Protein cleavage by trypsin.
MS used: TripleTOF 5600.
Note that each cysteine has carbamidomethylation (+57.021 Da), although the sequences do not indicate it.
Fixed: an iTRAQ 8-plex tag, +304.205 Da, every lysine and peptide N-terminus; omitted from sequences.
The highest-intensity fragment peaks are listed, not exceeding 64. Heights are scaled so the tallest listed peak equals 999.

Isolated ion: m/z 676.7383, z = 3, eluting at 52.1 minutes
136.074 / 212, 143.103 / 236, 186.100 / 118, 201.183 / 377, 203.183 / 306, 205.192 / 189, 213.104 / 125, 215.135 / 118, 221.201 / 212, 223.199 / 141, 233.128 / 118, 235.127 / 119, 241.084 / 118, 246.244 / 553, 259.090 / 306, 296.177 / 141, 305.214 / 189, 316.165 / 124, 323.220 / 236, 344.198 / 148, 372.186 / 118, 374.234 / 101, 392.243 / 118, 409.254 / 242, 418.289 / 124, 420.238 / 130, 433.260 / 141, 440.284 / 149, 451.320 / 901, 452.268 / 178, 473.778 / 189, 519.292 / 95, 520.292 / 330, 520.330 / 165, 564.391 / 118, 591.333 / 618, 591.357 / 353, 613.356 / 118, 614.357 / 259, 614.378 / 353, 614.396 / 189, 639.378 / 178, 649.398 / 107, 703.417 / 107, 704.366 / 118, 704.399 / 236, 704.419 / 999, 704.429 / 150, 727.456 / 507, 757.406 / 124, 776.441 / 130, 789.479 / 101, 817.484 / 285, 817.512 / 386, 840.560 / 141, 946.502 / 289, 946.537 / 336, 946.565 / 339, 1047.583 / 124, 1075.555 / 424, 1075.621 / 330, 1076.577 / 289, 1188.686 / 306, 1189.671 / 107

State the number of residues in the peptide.
The peptide has 12 residues.

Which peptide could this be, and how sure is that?
SQALIEELLLYK
Confidence: very high

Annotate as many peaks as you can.
y1 (451.32); y2 (614.38); y3 (727.46); y4 (840.56); b1 (392.24); b3 (591.33); b4 (704.43); b5 (817.51); b6 (946.57); b8 (1188.69); immonium Y (136.07); cleaved tag (305.21)